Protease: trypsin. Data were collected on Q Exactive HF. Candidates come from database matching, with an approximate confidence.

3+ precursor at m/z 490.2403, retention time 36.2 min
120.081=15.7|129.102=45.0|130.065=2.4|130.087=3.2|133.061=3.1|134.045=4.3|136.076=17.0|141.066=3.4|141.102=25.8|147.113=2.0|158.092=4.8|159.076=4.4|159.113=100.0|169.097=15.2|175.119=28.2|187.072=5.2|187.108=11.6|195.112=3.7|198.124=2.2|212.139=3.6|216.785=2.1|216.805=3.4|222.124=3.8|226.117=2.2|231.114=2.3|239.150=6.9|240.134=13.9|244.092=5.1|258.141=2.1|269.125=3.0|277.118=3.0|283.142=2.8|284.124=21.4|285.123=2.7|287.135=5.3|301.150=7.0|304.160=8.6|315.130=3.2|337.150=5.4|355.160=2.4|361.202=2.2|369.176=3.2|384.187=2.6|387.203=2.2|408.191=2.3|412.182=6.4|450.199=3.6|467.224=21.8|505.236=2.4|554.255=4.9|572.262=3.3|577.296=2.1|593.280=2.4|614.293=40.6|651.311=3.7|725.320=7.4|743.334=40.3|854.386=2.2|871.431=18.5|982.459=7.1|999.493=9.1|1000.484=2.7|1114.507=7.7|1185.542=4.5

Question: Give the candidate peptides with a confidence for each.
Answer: SVPADQKEFYER
P(correct): 0.99
Could also be: nothing close

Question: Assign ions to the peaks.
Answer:
- y1+, 175.119
- y2+, 304.160
- y3+, 467.224
- y4+, 614.293
- y5+, 743.334
- y6+, 871.431
- y7+, 999.493
- y8+, 1114.507
- y9+, 1185.542
- y9++, 593.280
- b2+, 187.108
- y1-NH3+, 158.092
- y2-NH3+, 287.135
- y3-NH3+, 450.199
- y5-H2O+, 725.320
- y7-NH3+, 982.459
- b2-H2O+, 169.097
- a2+, 159.113
- int. AD-CO, 159.076
- int. AD, 187.072
- int. DQ, 244.092
- int. EF, 277.118
- int. PAD, 284.124
- int. ADQ, 315.130
- int. PADQ, 412.182
- F immonium, 120.081
- Y immonium, 136.076

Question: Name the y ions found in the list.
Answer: y1, y2, y3, y4, y5, y6, y7, y8 and y9.

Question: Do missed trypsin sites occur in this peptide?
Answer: Yes, 1: after K7.

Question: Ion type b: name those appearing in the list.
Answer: b2.

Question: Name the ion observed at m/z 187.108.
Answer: You are looking at b2+ at m/z 187.108, which corresponds to the first 2 residues (SV), charge 1+.